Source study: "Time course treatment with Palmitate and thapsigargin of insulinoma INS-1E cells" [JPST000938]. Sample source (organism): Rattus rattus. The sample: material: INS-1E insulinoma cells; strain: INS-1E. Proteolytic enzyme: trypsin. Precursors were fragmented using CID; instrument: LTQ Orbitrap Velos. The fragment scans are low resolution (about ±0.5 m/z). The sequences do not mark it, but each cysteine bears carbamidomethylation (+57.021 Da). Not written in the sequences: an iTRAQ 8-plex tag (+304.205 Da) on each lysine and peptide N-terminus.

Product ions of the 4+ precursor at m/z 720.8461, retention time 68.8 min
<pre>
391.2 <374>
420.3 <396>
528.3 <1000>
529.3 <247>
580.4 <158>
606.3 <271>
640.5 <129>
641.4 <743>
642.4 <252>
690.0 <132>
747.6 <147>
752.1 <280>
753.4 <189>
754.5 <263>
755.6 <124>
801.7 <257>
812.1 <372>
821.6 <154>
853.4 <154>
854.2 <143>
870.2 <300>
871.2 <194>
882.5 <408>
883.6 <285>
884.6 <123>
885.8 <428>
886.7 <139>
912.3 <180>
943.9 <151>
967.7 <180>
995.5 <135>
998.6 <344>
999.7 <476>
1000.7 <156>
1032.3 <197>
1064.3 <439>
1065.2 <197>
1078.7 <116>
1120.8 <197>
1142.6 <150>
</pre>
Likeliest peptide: N[Deamidated]GEFELM[Oxidation]HVDEFIDELLHSER
Match probability: 0.95
PTMs: deamidation on N1 and oxidation on M7
Precursor mass error: -1.3 ppm
Intensity explained: 79%
Bonds covered: 16 of 20
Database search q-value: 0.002
Protein match: Pre-mRNA-splicing factor 38B (Prpf38a, D3ZGL5)
Residues: 136-156
Observed mass: 2879.355 Da
Order taken from the database: N1-E3, S19-R21
Matched peaks: 391.2 = y3; 420.3 = b1 or y10(3+); 528.3 = y4; 529.3 = y4+i; 580.4 = y14(3+); 606.3 = b3; 640.5 = b8(2+); 641.4 = y5; 642.4 = y5+i; 690.0 = b9(2+); 747.6 = b10(2+); 752.1 = y12(2+); 753.4 = b4; 754.5 = y6; 755.6 = y6+i; 801.7 = y13(2+); 812.1 = b11(2+); 870.2 = y14(2+); 882.5 = b5; 885.8 = b12(2+); 943.9 = y15(2+); 995.5 = b6; 998.6 = y8; 999.7 = b14(2+); 1064.3 = b15(2+); 1120.8 = b16(2+); 1142.6 = b7